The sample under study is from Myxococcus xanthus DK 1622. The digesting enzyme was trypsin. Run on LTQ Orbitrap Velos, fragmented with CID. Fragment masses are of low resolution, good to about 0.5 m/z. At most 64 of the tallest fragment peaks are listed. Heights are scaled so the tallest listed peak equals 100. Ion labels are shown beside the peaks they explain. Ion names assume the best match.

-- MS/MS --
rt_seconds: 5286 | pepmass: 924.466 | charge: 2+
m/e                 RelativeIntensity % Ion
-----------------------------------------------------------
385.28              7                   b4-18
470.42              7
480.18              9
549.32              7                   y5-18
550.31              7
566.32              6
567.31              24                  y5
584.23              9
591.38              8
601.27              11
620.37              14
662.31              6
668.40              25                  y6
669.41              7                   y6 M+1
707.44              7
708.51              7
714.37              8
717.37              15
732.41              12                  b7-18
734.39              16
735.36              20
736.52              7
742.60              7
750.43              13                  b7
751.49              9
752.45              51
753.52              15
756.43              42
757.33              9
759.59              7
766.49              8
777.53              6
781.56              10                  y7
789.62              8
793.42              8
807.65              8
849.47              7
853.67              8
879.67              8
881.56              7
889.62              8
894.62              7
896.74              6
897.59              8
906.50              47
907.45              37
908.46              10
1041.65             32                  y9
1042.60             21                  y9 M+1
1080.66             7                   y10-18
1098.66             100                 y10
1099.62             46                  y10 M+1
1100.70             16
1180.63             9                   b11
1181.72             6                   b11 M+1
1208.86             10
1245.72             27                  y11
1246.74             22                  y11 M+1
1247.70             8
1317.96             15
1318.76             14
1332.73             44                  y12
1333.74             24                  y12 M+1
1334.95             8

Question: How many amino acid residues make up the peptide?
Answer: A total of 17 residues.

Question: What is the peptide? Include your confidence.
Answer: {"LSDSLSFGPYLTGTYAR": "firm"}

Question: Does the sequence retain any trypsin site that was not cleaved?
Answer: It has none.

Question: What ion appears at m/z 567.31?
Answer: It is y5 at m/z 567.31: the last 5 residues (GTYAR), charge 1+.

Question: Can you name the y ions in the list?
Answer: y5, y6, y7, y9, y10, y11 and y12.

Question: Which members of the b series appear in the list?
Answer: b7 and b11.